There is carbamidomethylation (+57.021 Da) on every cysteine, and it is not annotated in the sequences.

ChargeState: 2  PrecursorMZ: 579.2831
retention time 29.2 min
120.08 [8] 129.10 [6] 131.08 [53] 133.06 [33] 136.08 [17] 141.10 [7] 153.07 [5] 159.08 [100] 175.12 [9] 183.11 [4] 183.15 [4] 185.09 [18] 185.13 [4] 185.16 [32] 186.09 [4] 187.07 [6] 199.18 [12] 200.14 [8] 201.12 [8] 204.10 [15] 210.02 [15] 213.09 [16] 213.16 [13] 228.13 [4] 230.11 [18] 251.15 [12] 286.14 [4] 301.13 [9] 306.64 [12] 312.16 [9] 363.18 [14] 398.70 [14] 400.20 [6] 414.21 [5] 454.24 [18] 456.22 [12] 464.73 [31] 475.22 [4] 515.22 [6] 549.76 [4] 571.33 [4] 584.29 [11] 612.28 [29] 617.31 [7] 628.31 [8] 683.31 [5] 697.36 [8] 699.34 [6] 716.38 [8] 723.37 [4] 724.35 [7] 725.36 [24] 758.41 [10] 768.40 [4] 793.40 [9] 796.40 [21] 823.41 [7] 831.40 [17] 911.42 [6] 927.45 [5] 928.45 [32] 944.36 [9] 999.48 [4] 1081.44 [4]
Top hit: SAAPDVYHLAN
P(correct): 0.99
PTMs: none
Chemical formula: C51H76N14O17
Explained intensity: 64%
Backbone bonds with an ion: 8 of 10
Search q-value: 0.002
Residues whose order the peaks leave open: S1-A2, H8-L9
Peak labels:
120.08 [8] [n/a] 129.10 [6] [n/a] 131.08 [53] [a2] 133.06 [33] [y1] 136.08 [17] [immonium Y] 141.10 [7] [n/a] 153.07 [5] [n/a] 159.08 [100] [b2] 175.12 [9] [n/a] 183.11 [4] [n/a] 183.15 [4] [n/a] 185.09 [18] [PD-28 internal] 185.13 [4] [LA internal] 185.16 [32] [n/a] 186.09 [4] [y2-18] 187.07 [6] [y2-17] 199.18 [12] [n/a] 200.14 [8] [n/a] 201.12 [8] [n/a] 204.10 [15] [y2] 210.02 [15] [n/a] 213.09 [16] [PD internal] 213.16 [13] [n/a] 228.13 [4] [n/a] 230.11 [18] [b3] 251.15 [12] [HL internal] 286.14 [4] [n/a] 301.13 [9] [YH internal] 306.64 [12] [n/a] 312.16 [9] [PDV internal] 363.18 [14] [n/a] 398.70 [14] [n/a] 400.20 [6] [VYH internal] 414.21 [5] [YHL internal] 454.24 [18] [y4] 456.22 [12] [y8-17^2+] 464.73 [31] [y8^2+] 475.22 [4] [PDVY internal] 515.22 [6] [DVYH internal] 549.76 [4] [n/a] 571.33 [4] [n/a] 584.29 [11] [n/a] 612.28 [29] [PDVYH internal] 617.31 [7] [y5] 628.31 [8] [n/a] 683.31 [5] [n/a] 697.36 [8] [n/a] 699.34 [6] [y6-17] 716.38 [8] [y6] 723.37 [4] [n/a] 724.35 [7] [n/a] 725.36 [24] [PDVYHL internal] 758.41 [10] [n/a] 768.40 [4] [n/a] 793.40 [9] [n/a] 796.40 [21] [n/a] 823.41 [7] [n/a] 831.40 [17] [y7] 911.42 [6] [y8-17] 927.45 [5] [n/a] 928.45 [32] [y8] 944.36 [9] [n/a] 999.48 [4] [y9] 1081.44 [4] [n/a]

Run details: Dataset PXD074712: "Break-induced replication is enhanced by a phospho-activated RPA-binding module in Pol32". The study covers Escherichia coli and Saccharomyces cerevisiae. The sample: material: recombinant Trx-Pol32 RBM (aa 248-264) fusion protein expressed in E. coli; treatment: in vitro kinase reaction with TAP-tagged Cdc7. Protease for the digest: trypsin. Spectra were acquired by HCD fragmentation; the instrument was Orbitrap Exploris 480.